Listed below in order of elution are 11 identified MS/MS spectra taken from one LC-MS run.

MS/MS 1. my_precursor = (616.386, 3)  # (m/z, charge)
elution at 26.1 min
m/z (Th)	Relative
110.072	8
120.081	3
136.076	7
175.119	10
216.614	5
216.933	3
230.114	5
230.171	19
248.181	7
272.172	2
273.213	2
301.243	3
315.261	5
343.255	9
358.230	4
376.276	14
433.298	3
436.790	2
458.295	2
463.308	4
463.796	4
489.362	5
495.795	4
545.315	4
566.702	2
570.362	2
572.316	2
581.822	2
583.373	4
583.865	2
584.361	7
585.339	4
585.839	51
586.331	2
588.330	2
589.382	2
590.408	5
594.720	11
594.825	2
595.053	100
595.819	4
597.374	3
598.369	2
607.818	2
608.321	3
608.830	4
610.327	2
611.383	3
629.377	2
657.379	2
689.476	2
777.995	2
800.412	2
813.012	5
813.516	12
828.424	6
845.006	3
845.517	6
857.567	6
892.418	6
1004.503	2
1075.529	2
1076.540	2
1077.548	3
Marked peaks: y1 +K(tmt) 376.276; y2 +I 489.362; y3 +T 590.408; y4 +V 689.476; y6 +PA 857.567; b1 +(tmt)-Q 358.230; b4^2+ +QM(ox)K(tmt) 495.795; b7^2+ +PAV 629.377; a2 458.295; precursor-64^3+ 595.053; tag ion 230.171
Top hit: (tmt)-QQM(ox)K(tmt)PAVTIK(tmt) - fairly confident
Modified residues: a TMT 6/10/11-plex tag on the N-terminus, oxidation on M3, a TMT 6/10/11-plex tag on K4 and a TMT 6/10/11-plex tag on K10 | Bond coverage: 6 of 9 | Stretches of unproven order: Q2-K4, P5-A6

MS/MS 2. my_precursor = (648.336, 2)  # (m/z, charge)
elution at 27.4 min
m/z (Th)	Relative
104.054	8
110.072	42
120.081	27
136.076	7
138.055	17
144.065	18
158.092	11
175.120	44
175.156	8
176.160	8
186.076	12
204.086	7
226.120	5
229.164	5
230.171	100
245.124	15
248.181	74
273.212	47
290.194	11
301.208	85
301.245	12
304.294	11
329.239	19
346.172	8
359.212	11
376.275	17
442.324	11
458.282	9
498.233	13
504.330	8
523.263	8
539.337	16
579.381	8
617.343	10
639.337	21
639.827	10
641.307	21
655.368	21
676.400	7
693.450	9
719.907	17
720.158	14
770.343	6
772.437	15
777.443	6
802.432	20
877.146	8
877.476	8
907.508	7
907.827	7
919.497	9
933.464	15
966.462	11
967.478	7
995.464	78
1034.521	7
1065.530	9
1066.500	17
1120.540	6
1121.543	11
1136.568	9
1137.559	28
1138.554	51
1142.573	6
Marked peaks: y1 +R 175.120; y5 641.307; y6 +E 770.343; y8 +PQ 995.464; y8^2+ 498.233; b1 +(tmt)-A 301.208; b4 +PQE 655.368; b5 +F 802.432; b6 +M 933.464; b7 +T 1034.521; b8 +S 1121.543; y1-17 158.092; y2-17 245.124; y3-17 346.172; a1 273.212; precursor-18^2+ 639.337; precursor-17^2+ 639.827; imm M 104.054; imm F 120.081; tag ion 230.171
Top hit: (tmt)-APQEFMTSR - confident
Modified residues: a TMT 6/10/11-plex tag on the N-terminus | Bond coverage: 7 of 8 | Stretches of unproven order: P2-Q3

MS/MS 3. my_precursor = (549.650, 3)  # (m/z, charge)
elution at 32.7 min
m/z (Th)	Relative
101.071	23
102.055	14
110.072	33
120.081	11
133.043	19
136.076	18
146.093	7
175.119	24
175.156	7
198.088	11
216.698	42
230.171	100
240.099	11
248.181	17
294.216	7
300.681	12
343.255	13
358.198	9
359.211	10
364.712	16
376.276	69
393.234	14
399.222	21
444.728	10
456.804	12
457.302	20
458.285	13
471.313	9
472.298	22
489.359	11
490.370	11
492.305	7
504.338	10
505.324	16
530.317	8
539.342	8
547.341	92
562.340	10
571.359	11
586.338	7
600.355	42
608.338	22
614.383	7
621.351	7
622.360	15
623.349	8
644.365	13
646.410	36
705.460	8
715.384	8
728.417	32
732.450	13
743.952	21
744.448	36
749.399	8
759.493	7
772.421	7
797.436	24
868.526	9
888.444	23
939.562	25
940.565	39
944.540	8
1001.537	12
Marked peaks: y1 +K(tmt) 376.276; y3 +GN 547.341; y4 +V 646.410; y5 +L 759.493; b1 +(tmt)-E 359.211; b2 +I 472.298; b3 +Q 600.355; b4 +Q 728.417; b5 +C(cam) 888.444; b6 +L 1001.537; y3-17 530.317; imm Q 101.071; imm E 102.055; imm C(cam) 133.043; tag ion 230.171
Top hit: (tmt)-EIQQC(cam)LVGNK(tmt) - confident
Modified residues: a TMT 6/10/11-plex tag on the N-terminus, carbamidomethylation on C5 and a TMT 6/10/11-plex tag on K10 | Bond coverage: 8 of 9 | Stretches of unproven order: G8-N9

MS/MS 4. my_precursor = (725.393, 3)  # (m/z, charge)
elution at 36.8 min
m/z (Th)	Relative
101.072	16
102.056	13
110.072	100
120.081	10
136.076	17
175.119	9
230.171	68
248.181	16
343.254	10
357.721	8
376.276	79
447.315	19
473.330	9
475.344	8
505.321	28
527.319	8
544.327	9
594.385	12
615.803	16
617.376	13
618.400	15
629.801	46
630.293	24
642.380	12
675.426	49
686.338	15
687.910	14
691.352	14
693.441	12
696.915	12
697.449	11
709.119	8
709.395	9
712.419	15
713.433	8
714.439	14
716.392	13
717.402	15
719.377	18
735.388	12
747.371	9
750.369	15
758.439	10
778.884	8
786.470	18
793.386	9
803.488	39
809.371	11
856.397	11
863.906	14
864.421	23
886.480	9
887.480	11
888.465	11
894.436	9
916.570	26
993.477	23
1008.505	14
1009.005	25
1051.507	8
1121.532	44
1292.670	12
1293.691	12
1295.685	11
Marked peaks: y1 +K(tmt) 376.276; y2 +E 505.321; y3 +L 618.400; y4 +G 675.426; y5 +Q 803.488; y6 +L 916.570; y7^2+ +H 527.319; b4 735.388; b6 +EE 993.477; b7 +Q 1121.532; b8^2+ +H 629.801; b9^2+ +L 686.338; b10^2+ +Q 750.369; b11^2+ +G 778.884; y9-17 1293.691; precursor-18^3+ 719.377; imm Q 101.072; imm E 102.056; imm H 110.072; imm F 120.081; tag ion 230.171
Top hit: (tmt)-TFQEEEQHLQGLEK(tmt) - confident
Modified residues: a TMT 6/10/11-plex tag on the N-terminus and a TMT 6/10/11-plex tag on K14 | Bond coverage: 9 of 13 | Stretches of unproven order: T1-E4

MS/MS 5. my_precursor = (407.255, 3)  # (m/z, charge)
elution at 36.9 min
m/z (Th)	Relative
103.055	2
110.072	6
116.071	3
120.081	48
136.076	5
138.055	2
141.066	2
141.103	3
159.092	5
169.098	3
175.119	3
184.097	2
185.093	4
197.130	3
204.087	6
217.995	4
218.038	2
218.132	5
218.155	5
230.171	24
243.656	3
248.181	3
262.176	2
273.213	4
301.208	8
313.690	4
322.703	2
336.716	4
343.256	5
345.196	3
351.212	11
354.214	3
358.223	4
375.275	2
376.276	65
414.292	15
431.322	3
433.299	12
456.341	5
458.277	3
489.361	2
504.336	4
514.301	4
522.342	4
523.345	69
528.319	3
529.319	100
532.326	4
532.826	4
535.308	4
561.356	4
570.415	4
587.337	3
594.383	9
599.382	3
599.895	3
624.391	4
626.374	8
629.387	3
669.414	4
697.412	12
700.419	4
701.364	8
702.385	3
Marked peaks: y1 +K(tmt) 376.276; y2 +F 523.345; y2^2+ 262.176; y3 +A 594.383; b1 +(tmt)-A 301.208; b2 +L 414.292; b3 +D 529.319; b4 +P 626.374; b5 +A 697.412; a1 273.213; a5 669.414; int(PA-28) 141.103; int(PA) 169.098; imm F 120.081; tag ion 230.171
Top hit: (tmt)-ALDPAFK(tmt) - confident
Modified residues: a TMT 6/10/11-plex tag on the N-terminus and a TMT 6/10/11-plex tag on K7 | Bond coverage: 6 of 6 | Stretches of unproven order: none

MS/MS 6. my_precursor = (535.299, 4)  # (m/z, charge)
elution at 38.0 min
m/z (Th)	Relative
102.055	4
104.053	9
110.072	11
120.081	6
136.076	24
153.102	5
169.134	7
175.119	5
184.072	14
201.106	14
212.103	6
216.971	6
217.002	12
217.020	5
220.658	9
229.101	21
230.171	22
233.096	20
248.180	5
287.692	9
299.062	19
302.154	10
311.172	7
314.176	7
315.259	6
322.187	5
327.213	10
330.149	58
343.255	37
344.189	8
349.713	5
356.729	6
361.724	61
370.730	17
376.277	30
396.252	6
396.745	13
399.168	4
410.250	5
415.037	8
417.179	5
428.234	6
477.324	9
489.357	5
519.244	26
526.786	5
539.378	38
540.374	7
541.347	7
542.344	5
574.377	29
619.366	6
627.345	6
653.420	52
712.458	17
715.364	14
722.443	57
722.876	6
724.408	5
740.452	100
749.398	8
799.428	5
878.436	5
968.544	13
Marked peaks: y1 +K(tmt) 376.277; y2 +T 477.324; y3 +P 574.377; y3^2+ 287.692; b2 +(tmt)-EC(cam) 519.244; b4 +PV 715.364; imm E 102.055; tag ion 230.171
Top hit: (tmt)-EC(cam)PVPNVQNSPIPTK(tmt) - fairly confident
Modified residues: a TMT 6/10/11-plex tag on the N-terminus, carbamidomethylation on C2 and a TMT 6/10/11-plex tag on K15 | Bond coverage: 5 of 14 | Stretches of unproven order: E1-C2, P3-V4, P5-I12

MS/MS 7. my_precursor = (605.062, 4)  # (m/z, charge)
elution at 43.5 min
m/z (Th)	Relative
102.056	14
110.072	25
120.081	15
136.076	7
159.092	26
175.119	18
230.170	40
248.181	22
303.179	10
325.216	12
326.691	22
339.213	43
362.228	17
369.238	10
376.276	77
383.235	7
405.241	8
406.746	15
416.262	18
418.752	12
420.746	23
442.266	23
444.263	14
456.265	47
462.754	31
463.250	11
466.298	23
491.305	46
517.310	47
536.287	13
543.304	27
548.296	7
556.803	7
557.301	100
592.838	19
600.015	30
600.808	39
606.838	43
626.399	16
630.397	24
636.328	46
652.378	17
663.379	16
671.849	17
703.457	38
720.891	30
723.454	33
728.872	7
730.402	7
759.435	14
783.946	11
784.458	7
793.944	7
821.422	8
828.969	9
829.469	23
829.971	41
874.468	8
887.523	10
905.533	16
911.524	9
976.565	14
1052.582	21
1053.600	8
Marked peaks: y1 +R 175.119; y2 +Q 303.179; y3 +L 416.262; y4 +T 517.310; y5 +L 630.397; y6 +E 759.435; y7 +D 874.468; b5^2+ 405.241; b6^2+ +D 462.754; b7^2+ +F 536.287; b8^2+ +E 600.808; b9^2+ +A 636.328; b10^2+ +A 671.849; b11^2+ +N 728.872; imm E 102.056; imm H 110.072; imm F 120.081; tag ion 230.170
Top hit: (tmt)-VETLHDFEAANSDELTLQR - confident
Modified residues: a TMT 6/10/11-plex tag on the N-terminus | Bond coverage: 14 of 18 | Stretches of unproven order: V1-H5

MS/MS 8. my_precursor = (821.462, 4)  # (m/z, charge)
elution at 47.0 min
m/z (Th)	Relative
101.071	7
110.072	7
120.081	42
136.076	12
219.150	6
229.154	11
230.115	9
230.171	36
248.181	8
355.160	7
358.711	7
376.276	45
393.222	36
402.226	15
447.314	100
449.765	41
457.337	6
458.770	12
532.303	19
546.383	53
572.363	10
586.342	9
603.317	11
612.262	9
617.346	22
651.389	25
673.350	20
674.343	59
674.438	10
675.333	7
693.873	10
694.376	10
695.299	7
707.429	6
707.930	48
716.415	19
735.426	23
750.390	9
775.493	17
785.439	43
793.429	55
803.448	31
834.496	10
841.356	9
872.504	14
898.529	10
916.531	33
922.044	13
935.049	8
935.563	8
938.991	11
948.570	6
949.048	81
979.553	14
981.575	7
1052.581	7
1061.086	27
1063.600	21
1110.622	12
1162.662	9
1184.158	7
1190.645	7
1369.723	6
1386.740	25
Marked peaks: y1 +K(tmt) 376.276; y2 +A 447.314; y3 +V 546.383; y4 +Q 674.438; y5 +T 775.493; y11 1386.740; y11^2+ 693.873; y12^2+ +K(tmt) 872.504; y13^2+ +V 922.044; y14^2+ +D 979.553; y15^2+ +Y 1061.086; y16^2+ +V 1110.622; y17^2+ +F 1184.158; b5 617.346; b6 +V 716.415; b7 +S 803.448; b8 +I 916.531; b9 +F 1063.600; b10 +V 1162.662; b14^2+ 949.048; b19^2+ 1190.645; y11-17 1369.723; b7-18 785.439; b8-18 898.529; int(QT) 230.115; int(PGAE) 355.160; int(VK(tmt)) 457.337; int(DVK(tmt)) 572.363; int(PGAEEQ) 612.262; int(YDVK(tmt)) 735.426; imm Q 101.071; imm F 120.081; imm Y 136.076; tag ion 230.171; y11^2+ isotope 694.376
Top hit: (tmt)-ATGSAVSIFVYDVK(tmt)PGAEEQTQVAK(tmt) - confident
Modified residues: a TMT 6/10/11-plex tag on the N-terminus, a TMT 6/10/11-plex tag on K14 and a TMT 6/10/11-plex tag on K25 | Bond coverage: 16 of 24 | Stretches of unproven order: A1-A5, P15-E19

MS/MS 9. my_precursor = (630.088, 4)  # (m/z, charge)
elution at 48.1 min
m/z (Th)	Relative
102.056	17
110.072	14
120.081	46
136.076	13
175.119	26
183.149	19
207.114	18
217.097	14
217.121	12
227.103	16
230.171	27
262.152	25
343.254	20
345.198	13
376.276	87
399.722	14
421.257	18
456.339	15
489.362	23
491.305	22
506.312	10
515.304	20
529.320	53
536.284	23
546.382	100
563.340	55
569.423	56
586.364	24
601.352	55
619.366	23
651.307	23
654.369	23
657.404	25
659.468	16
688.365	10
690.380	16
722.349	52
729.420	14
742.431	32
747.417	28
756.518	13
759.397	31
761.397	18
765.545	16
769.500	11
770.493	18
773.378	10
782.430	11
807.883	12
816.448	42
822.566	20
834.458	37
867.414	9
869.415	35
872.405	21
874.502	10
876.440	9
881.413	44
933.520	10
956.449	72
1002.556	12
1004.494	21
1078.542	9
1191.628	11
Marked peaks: y1 +K(tmt) 376.276; y2 +L 489.362; y3 +G 546.382; y4 +L 659.468; y5 +P 756.518; b3 +(tmt)-FEL 619.366; b7 1078.542; b8 +L 1191.628; b11^2+ +HGC(cam) 773.378; b13^2+ +SE 881.413; b3-18 601.352; b12-18^2+ 807.883; b13-18^2+ 872.405; imm E 102.056; imm H 110.072; imm F 120.081; tag ion 230.171
Top hit: (tmt)-FELLGC(cam)ELHGC(cam)SEPLGLK(tmt) - confident
Modified residues: a TMT 6/10/11-plex tag on the N-terminus, carbamidomethylation on C6, carbamidomethylation on C11 and a TMT 6/10/11-plex tag on K18 | Bond coverage: 9 of 17 | Stretches of unproven order: F1-L3, L4-E7, H9-C11, S12-E13
Looks chimeric with: (tmt)-LILPVGPAGGNQM(ox)LEQYDK(tmt)/4 at m/z 630.10, with b2 456.339; y2 491.305; b3 569.423; y3 654.369; b5 765.545; y4 782.430; b6 822.566

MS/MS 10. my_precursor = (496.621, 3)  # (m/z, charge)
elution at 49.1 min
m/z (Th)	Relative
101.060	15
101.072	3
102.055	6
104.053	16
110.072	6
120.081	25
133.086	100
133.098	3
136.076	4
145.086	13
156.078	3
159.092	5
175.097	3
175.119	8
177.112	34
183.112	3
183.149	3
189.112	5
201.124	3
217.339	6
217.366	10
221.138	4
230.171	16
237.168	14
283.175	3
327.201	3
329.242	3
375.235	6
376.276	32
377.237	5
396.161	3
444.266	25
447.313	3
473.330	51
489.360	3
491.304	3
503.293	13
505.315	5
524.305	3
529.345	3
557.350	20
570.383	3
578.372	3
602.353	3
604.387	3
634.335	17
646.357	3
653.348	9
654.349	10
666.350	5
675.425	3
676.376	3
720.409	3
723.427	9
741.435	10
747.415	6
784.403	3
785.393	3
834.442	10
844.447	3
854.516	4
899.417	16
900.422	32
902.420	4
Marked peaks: y1 +R 175.119; y3 +SI 375.235; y4 +Q 503.293; y5 +M 634.335; y6 +L 747.415; y7 +S 834.442; b1 +(tmt)-V 329.242; b2 +D 444.266; b3 +I 557.350; b5 +PS 741.435; b6 +L 854.516; b5-18 723.427; imm Q 101.072; imm M 104.053; tag ion 230.171
Top hit: (tmt)-VDIPSLMQSIR - confident
Modified residues: a TMT 6/10/11-plex tag on the N-terminus | Bond coverage: 9 of 10 | Stretches of unproven order: S9-I10

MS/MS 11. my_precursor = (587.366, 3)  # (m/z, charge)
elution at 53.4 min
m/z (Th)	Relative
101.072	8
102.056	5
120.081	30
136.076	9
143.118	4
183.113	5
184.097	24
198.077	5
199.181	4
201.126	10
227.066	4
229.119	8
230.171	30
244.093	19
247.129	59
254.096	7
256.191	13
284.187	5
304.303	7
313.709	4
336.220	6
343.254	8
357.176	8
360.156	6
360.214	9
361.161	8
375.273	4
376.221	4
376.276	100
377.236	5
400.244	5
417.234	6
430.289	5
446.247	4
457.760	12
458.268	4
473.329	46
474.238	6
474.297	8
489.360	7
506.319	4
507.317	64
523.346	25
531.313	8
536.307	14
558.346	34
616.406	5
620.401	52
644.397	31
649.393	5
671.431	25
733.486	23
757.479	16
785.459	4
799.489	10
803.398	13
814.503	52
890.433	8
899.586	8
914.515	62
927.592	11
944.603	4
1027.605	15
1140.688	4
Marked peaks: y1 +K(tmt) 376.276; y2 +M 507.317; y3 +L 620.401; y4 +L 733.486; b1 +(tmt)-L 343.254; b2 +S 430.289; b3 +Q 558.346; b4 +I 671.431; b5 +Q 799.489; b6 +D 914.515; b7 +I 1027.605; b8 +L 1140.688; int(IQD) 357.176; imm Q 101.072; tag ion 230.171
Top hit: (tmt)-LSQIQDILLMK(tmt) - confident
Modified residues: a TMT 6/10/11-plex tag on the N-terminus and a TMT 6/10/11-plex tag on K11 | Bond coverage: 10 of 10 | Stretches of unproven order: none

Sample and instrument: In terms of species, the sample is from Rattus norvegicus. Conditions of this sample: material: adenohypophysis; multiplexed conditions: negative control and GnRH (gonadorelin) treated. The enzyme used for digestion was trypsin. MS instrument: Q Exactive HF | fragmentation: HCD.